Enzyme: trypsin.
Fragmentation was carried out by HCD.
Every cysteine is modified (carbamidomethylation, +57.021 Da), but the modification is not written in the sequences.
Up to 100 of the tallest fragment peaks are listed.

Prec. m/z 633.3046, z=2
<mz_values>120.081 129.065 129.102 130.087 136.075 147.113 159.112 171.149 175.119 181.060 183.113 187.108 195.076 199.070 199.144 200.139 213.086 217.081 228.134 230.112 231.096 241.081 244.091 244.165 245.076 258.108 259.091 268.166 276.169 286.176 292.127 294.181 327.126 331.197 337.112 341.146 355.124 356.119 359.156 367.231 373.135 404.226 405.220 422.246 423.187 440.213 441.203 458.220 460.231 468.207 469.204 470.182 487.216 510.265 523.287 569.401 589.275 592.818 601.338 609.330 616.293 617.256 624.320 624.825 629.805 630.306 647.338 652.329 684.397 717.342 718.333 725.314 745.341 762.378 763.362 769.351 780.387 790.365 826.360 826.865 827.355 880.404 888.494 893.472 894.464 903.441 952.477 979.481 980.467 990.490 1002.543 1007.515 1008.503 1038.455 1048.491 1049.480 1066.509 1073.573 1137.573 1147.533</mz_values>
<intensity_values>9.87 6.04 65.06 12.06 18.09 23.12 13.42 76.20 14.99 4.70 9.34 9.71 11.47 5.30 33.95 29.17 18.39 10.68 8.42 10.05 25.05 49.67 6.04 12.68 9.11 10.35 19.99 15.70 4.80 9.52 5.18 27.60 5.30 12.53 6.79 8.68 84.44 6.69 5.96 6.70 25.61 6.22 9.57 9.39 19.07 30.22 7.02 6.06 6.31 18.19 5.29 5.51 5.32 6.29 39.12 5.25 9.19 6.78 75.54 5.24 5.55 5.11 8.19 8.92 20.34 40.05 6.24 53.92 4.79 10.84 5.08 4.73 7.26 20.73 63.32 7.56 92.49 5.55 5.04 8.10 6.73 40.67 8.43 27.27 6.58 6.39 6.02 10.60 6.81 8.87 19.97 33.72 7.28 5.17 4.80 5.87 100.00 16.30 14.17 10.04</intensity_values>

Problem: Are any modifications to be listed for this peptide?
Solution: The answer is no.

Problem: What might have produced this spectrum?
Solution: EENIQETQFK
Conf.: very high

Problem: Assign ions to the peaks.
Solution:
F immonium	120.081
y1-H2O	129.102
y1-NH3	130.087
y1	147.113
a2	231.096
b2-H2O	241.081
b2	259.091
y2-H2O	276.169
y2	294.181
internal-QET-H2O	341.146
b3-H2O	355.124
internal-QET	359.156
b3	373.135
y3-H2O	404.226
b4-H2O	468.207
internal-QETQ	487.216
y4	523.287
y5	652.329
b6-H2O	725.314
y6-H2O	762.378
y6-NH3	763.362
y6	780.387
b7-H2O	826.360
y7	893.472
y8-NH3	990.490
y8	1007.515